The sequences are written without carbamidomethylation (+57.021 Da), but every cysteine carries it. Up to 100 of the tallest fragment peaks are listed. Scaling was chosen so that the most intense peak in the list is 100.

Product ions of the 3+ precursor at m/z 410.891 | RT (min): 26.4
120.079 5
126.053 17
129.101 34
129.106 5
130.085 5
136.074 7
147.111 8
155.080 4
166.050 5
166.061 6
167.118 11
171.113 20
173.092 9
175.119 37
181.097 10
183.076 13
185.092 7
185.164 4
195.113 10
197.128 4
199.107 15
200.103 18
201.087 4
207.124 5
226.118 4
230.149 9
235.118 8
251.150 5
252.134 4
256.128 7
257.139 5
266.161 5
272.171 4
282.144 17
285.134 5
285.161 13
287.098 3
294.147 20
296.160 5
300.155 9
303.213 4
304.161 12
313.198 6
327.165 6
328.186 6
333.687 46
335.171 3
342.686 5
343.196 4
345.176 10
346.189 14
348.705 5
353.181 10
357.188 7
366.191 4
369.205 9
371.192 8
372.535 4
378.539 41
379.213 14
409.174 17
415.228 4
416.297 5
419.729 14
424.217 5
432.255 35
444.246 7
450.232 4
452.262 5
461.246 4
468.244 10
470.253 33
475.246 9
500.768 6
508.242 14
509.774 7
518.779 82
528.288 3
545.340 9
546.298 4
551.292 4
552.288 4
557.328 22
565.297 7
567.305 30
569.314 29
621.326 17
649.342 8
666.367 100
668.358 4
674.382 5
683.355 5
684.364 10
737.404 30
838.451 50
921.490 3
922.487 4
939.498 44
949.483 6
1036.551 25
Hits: {"PPPTTAPHKER": 0.99}
PTMs: none; Molecular formula: C54H87N17O16; Calculated mass: 1229.6517 Da; Explained intensity: 65%; Bonds covered: 10 of 10; Observed mass: 1229.651 Da
Matched peaks: 155.080 = int TA-H2O | 167.118 = a2 | 171.113 = int PT-CO | 173.092 = int TA | 175.119 = y1 | 181.097 = int PT-H2O | 195.113 = b2 | 199.107 = int PT | 207.124 = int PH-CO | 235.118 = int PH | 266.161 = int HK | 282.144 = int PTT-H2O | 285.161 = y4²⁺ | 296.160 = int PPT | 300.155 = int PTT | 304.161 = y2 | 333.687 = y5²⁺ | 346.189 = y9³⁺ | 369.205 = y6²⁺ | 371.192 = int PTTA | 378.539 = y10³⁺ | 415.228 = y3-NH3 | 419.729 = y7²⁺ | 432.255 = y3 | 461.246 = y8-H2O²⁺ | 468.244 = int PPTTA | 470.253 = y8²⁺ | 509.774 = y9-H2O²⁺ | 518.779 = y9²⁺ | 552.288 = y4-NH3 | 565.297 = b6 | 567.305 = y10²⁺ | 569.314 = y4 | 649.342 = y5-NH3 | 666.367 = y5 | 737.404 = y6 | 838.451 = y7 | 921.490 = y8-H2O | 922.487 = y8-H2O isotope | 939.498 = y8 | 1036.551 = y9

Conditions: The analysed material came from Homo sapiens. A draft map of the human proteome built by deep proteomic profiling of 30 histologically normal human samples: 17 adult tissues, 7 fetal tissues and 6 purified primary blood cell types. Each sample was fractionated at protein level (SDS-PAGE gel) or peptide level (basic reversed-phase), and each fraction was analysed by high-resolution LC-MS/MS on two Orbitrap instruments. Experimental condition: clinical group: histologically normal; time: fetal; material: liver; extract: basic reversed-phase peptide fractionation; method: basic reversed-phase fractionation, LTQ Orbitrap Elite; fraction: 33. Tandem mass spectra were obtained by HCD.